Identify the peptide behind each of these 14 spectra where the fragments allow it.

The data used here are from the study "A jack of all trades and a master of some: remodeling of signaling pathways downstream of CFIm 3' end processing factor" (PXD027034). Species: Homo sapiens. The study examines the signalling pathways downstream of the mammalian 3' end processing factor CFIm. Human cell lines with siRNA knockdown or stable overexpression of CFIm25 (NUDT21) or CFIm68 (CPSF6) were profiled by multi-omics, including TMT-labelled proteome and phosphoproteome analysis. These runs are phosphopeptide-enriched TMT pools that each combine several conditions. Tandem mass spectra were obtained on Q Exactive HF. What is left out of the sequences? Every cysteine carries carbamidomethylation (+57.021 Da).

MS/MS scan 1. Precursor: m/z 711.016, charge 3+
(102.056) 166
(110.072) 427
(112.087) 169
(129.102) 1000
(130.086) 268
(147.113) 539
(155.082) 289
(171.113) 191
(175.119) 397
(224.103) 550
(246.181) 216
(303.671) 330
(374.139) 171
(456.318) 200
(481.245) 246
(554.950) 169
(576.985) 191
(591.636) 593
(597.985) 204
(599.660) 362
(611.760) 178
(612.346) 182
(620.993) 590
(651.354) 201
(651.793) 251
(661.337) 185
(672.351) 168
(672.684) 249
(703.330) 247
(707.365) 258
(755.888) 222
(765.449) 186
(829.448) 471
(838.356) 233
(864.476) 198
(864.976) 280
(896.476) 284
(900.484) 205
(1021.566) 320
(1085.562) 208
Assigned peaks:
imm(E) 102.056
imm(H) 110.072
y1-H2O 129.102
y1-NH3 130.086
y1 147.113
b2-H2O 155.082
y2 246.181
PEM(ox) internal 374.139
y4 456.318
y17^3 597.985
b13^2 651.793
y7-CH4SO 765.449
y7 829.448
y17-CH4SO^2 864.476
y17-CH4SO^2+i 864.976
y17^2 896.476
y8 900.484
y10-CH4SO 1021.566
y10 1085.562
Putative peptide: ATS(ph)PSKSVAHGQAPEM(ox)PLVK (prob. 0.50) or AT(ph)SPSKSVAHGQAPEM(ox)PLVK (prob. 0.35)
Too few site-determining ions to place the modification firmly.

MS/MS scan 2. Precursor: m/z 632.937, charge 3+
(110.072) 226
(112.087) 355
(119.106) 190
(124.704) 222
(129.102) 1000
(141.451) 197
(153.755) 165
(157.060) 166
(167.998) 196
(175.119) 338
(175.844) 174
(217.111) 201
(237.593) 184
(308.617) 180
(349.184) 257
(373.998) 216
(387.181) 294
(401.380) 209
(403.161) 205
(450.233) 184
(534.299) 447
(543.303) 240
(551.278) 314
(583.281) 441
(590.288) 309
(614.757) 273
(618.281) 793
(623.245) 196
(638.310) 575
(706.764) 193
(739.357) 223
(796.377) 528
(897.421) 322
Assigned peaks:
imm(R-NH3) 112.087
y1 175.119
y3 349.184
y4 450.233
y5 551.278
a6 590.288
b6 618.281
y6 638.310
y7 739.357
y8 796.377
y9 897.421
Putative peptide: SRTGSESS(ph)QTGTSTTSSR (prob. 0.45) or SRTGSES(ph)SQTGTSTTSSR (prob. 0.40)
Too few site-determining ions to place the modification firmly.

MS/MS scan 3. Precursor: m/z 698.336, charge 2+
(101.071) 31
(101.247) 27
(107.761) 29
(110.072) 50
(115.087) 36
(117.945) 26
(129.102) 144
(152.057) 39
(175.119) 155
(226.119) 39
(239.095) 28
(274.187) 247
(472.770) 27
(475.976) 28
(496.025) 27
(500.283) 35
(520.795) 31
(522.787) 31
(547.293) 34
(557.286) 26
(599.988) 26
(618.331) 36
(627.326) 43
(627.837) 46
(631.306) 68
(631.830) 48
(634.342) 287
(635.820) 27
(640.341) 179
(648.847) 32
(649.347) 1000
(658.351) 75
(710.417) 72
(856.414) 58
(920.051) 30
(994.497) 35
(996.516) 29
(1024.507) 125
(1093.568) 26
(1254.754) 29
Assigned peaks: no ion series assigned
Putative peptide: unidentified

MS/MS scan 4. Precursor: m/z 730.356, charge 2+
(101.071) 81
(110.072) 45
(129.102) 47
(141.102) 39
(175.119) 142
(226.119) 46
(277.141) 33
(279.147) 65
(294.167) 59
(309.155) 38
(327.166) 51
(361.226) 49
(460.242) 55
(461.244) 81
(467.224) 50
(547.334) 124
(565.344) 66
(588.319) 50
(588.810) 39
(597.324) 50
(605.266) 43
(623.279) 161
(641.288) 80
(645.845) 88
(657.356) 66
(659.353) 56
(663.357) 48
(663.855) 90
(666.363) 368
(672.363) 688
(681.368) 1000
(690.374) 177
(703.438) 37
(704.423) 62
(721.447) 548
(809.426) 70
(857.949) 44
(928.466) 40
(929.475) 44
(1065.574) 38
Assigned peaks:
imm(Q) 101.071
a2 141.102
y1 175.119
PQ internal 226.119
b3-H2O 279.147
PQT-H2O internal 309.155
PQT internal 327.166
y6^2 361.226
b5-H2O 467.224
PPPVR internal 547.334
y11-H3PO4^2 597.324
b7-H3PO4 641.288
y12-H3PO4^2 645.845
prec-H3PO4^2 681.368
y6-NH3 704.423
y6 721.447
y10-H3PO4 1065.574
Putative peptide: APQTSSS(ph)PPPVRR (prob. 0.80)

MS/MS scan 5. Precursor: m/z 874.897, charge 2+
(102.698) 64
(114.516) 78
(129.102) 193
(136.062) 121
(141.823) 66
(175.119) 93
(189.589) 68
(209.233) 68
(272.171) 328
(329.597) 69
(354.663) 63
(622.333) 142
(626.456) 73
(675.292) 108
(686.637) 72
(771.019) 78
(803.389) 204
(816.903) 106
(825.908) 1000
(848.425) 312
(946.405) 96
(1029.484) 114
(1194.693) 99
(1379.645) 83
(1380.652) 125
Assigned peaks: no ion series assigned
Putative peptide: none found

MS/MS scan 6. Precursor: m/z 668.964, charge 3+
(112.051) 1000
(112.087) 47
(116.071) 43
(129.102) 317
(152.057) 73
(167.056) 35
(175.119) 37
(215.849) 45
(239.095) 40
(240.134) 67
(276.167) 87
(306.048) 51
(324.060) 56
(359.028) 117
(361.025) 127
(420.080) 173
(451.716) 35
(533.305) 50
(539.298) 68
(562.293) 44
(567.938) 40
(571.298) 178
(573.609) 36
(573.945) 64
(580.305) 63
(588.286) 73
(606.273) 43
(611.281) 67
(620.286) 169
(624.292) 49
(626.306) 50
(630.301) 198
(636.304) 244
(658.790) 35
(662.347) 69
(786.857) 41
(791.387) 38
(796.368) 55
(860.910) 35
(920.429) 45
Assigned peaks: no ion series assigned
Putative peptide: no peptide assigned

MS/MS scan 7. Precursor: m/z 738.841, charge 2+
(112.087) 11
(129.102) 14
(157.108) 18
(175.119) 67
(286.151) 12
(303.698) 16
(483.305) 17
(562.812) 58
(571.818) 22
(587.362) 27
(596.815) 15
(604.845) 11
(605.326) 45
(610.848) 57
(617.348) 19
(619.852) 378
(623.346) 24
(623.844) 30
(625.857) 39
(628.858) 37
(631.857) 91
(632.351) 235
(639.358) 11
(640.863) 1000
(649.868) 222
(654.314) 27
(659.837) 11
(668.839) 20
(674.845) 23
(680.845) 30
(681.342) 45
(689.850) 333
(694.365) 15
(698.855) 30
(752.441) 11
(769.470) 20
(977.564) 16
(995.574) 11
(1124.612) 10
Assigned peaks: no ion series assigned
Putative peptide: not identified

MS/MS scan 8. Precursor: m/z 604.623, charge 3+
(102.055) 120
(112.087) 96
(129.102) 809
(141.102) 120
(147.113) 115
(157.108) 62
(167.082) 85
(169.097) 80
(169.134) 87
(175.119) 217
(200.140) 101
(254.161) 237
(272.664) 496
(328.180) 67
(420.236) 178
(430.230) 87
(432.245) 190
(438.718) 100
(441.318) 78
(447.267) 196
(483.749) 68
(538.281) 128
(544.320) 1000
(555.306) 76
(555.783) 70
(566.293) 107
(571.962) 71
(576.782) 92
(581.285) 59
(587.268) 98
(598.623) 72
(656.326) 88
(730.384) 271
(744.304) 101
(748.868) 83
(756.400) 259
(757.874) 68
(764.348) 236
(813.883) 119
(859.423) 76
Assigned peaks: no ion series assigned
Putative peptide: not identified

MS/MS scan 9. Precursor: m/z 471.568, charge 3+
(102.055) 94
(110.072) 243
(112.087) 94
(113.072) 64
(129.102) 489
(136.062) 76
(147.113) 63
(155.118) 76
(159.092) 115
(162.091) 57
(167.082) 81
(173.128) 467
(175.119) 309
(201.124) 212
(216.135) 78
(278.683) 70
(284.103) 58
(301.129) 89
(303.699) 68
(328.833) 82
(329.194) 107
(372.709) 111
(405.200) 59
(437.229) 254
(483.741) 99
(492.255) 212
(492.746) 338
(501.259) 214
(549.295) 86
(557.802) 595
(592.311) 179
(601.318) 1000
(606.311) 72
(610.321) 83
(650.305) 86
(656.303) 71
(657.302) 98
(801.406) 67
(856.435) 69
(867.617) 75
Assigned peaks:
imm(E) 102.055
imm(R-NH3) 112.087
a2 173.128
y1 175.119
b2 201.124
y5-H3PO4^2 329.194
y6-H3PO4^2 372.709
y7-H3PO4^2 437.229
b9-H3PO4^2 492.746
y8-H3PO4^2 501.259
y9-H3PO4^2 557.802
y10-H3PO4^2 601.318
y10^2 650.305
b8-H3PO4 856.435
Putative peptide: LSLQESES(ph)KRR (prob. 0.65) or LSLQES(ph)ESKRR (prob. 0.30)
Too few site-determining ions to place the modification firmly.

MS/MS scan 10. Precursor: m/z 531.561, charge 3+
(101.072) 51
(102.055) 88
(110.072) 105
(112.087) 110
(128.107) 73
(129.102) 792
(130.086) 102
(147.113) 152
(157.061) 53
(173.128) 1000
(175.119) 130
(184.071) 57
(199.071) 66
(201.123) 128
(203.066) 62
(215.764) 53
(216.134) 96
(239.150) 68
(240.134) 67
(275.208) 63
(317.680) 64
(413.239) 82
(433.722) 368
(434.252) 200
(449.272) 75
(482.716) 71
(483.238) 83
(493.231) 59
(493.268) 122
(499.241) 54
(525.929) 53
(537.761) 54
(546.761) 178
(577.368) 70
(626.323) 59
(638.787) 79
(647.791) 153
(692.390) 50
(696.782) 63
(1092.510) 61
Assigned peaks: no ion series assigned
Putative peptide: unassigned

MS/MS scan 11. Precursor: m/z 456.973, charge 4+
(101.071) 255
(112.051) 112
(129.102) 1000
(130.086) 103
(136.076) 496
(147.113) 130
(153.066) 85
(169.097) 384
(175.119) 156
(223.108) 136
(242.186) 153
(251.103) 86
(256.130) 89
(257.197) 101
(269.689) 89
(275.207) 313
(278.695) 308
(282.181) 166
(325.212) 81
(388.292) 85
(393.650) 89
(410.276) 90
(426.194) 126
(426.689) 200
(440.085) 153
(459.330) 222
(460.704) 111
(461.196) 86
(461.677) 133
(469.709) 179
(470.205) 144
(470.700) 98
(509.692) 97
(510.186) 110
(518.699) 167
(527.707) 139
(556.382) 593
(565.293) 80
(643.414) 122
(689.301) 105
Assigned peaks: no ion series assigned
Putative peptide: no reliable match

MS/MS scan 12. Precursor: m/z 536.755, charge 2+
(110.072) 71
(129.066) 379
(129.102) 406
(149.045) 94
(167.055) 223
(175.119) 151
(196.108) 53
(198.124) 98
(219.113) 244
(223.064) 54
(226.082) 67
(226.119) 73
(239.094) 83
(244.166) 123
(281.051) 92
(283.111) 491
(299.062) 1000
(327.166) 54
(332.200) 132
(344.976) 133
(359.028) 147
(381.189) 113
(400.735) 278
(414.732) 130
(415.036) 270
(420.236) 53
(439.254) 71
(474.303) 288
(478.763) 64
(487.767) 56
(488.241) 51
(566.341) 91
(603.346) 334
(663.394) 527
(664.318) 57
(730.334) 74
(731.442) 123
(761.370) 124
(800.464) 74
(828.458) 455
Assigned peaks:
y1 175.119
y7-H3PO4^2 400.735
y4 474.303
prec-H3PO4^2 487.767
y5 603.346
y6 731.442
y7-H3PO4 800.464
Putative peptide: SSS(ph)KESLVR (prob. 0.85) or S(ph)SSKESLVR (prob. 0.10)
Too few site-determining ions to place the modification firmly.
Molecular formula: C40H74N13O19P
Calculated mass: 1071.4962 Da
Backbone bonds with an ion: 4 of 8

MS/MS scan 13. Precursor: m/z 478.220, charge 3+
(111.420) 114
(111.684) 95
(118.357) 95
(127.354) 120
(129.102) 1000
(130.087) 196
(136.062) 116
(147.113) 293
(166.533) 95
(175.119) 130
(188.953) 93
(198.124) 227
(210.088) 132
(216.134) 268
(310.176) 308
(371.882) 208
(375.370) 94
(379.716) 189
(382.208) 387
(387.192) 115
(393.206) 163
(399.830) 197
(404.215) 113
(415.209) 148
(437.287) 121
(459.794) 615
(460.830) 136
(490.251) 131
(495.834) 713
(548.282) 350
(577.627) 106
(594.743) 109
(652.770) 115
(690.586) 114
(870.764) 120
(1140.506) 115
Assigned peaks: no ion series assigned
Putative peptide: no reliable match

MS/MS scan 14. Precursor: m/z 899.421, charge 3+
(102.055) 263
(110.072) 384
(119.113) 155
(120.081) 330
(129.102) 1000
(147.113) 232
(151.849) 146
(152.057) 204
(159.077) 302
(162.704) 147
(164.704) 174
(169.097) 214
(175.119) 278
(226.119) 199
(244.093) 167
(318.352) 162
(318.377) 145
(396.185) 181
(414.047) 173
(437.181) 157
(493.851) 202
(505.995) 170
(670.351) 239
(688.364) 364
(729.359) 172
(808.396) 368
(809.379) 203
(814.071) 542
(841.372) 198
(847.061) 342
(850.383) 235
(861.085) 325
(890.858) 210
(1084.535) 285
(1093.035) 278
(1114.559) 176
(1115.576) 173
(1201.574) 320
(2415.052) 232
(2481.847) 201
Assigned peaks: no ion series assigned
Putative peptide: none found